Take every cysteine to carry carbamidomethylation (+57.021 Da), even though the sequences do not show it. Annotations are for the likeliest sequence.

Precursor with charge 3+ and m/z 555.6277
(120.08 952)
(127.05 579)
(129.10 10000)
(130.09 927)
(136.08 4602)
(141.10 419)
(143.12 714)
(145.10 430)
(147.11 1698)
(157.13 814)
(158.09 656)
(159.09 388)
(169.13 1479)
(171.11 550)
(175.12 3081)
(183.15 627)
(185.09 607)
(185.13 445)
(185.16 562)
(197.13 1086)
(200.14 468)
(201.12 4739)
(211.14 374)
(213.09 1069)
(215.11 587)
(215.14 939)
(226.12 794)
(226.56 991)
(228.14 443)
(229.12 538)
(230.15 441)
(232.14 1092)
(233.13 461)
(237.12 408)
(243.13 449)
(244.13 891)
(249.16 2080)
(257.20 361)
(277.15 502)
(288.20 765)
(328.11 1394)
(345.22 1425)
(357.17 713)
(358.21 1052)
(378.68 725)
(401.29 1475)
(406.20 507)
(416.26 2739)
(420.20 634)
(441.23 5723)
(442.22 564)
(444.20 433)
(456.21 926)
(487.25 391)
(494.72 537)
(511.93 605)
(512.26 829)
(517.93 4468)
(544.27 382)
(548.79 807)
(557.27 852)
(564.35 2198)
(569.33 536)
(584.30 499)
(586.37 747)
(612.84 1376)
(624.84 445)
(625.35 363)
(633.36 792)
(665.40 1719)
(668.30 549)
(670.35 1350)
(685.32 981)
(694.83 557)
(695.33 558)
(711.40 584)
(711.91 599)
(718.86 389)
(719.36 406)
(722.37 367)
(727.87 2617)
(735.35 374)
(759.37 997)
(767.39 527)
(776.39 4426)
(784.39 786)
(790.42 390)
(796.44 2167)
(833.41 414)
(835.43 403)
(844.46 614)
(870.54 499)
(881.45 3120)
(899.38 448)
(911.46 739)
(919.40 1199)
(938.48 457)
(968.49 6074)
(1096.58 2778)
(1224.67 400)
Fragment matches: y1 (175.12), y2 (288.20), y3 (401.29), y4 (564.35), y5 (665.40), y6 (796.44), y7 (911.46), y8 (968.49), y9 (1096.58), y9 2+ (548.79), y10 (1224.67), y10 2+ (612.84), y11 2+ (670.35), y12 2+ (727.87), y13 2+ (776.39), y13 3+ (517.93), b2 (211.14), y1-NH3 (158.09), y12-H2O 2+ (718.86), y12-NH3 2+ (719.36), y13-H2O 2+ (767.39), a2 (183.15), int PDD (328.11), int PDDK (456.21), int DDKK (487.25), int PDDKK (584.30), Imm-Y (136.08)
Assignment: IPDDKKGDMTYILR
Confidence in the match: 0.99
Mods: none
Chemical formula: C73H121N19O23S
Theoretical neutral mass: 1663.8603 Da
Precursor error: +0.6 ppm
Explained intensity: 39%
Bonds covered: 13 of 13
Protein match: DUF3798 domain-containing protein (Ferpe_1690, H9UE05)
Residues: 265-278
Organism: Fervidobacterium pennivorans
Observed mass: 1663.861 Da

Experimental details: The sample was prepared from Fervidobacterium pennivorans DSM 9078. Recorded for this sample: strain: DSM 9078; genome: CP003260. enzyme=trypsin. MS instrument: Orbitrap Exploris 480.